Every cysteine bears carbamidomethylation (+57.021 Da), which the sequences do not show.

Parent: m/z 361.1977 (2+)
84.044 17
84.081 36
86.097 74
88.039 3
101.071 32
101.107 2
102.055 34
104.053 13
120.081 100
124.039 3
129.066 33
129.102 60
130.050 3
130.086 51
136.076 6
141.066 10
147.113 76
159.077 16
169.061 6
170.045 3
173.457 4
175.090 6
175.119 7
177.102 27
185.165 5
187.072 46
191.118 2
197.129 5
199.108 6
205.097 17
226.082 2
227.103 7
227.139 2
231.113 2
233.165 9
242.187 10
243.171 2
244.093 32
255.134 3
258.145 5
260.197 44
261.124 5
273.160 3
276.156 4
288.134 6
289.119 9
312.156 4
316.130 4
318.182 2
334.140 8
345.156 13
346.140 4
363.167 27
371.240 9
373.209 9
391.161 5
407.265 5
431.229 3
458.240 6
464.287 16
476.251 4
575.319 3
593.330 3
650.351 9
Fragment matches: y1 at 147.113, y2 at 260.197, y3 at 407.265, y4 at 464.287, y5 at 593.330, y6 at 650.351, b2 at 129.066, y1-H2O at 129.102, y1-NH3 at 130.086, y2-H2O at 242.187, y2-NH3 at 243.171, y5-H2O at 575.319, a2 at 101.071, internal GE-CO at 159.077, internal GE-H2O at 169.061, internal GF-CO at 177.102, internal GE at 187.072, internal GF at 205.097, internal GEG-H2O at 226.082, internal GEG at 244.093, internal EGF-H2O at 316.130, internal GFL at 318.182, internal EGF at 334.140, internal GEGF at 391.161, immonium E-H2O at 84.044, immonium K-NH3 at 84.081, immonium L/I at 86.097, immonium K at 101.107, immonium E at 102.055, immonium F at 120.081
Suggested sequence: AGEGFLK
Assignment confidence: 0.99
Mods: none
Explained intensity: 78%
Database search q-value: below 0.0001
Measured neutral mass: 720.381 Da
Order taken from the database: none

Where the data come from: The sample originates from Fusobacterium nucleatum subsp. nucleatum ATCC 23726. The digesting enzyme was trypsin. Instrument: Orbitrap Fusion, HCD.